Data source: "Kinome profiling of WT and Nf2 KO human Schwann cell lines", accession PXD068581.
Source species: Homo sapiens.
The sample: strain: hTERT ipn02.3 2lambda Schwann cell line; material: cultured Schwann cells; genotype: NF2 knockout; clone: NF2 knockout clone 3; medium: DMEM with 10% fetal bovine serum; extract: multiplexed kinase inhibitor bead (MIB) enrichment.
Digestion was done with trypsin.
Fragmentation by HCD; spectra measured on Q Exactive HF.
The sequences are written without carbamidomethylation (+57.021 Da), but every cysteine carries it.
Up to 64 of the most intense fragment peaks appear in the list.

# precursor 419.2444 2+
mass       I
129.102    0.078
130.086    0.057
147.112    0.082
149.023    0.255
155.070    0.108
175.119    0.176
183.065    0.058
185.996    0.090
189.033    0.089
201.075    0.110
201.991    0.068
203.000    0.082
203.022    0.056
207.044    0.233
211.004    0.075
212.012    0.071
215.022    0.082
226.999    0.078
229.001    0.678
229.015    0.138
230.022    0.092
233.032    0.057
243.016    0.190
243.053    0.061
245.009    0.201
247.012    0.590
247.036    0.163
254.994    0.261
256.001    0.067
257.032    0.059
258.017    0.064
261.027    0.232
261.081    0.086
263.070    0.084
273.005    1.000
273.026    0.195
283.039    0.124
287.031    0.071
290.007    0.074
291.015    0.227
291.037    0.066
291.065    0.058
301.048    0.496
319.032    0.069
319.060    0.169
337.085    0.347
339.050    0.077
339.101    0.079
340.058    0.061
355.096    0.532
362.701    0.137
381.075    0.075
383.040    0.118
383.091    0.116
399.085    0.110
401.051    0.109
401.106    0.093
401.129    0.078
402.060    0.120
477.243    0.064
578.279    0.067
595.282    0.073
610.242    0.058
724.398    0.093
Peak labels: 147.112 is y1 | 724.398 is y6 | 362.701 is y6++ | 477.243 is b4 | 129.102 is y1-H2O | 130.086 is y1-NH3
Putative IDs: {"LPEHITK": "90%"}
PTMs: none
Molecular formula: C38H64N10O11
Calculated mass: 836.4756 Da
Explained intensity: 5%
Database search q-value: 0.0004
Source protein: Serine/threonine-protein kinase D1 (PRKD1, Q15139)
Protein positions: 678-684
Species: Homo sapiens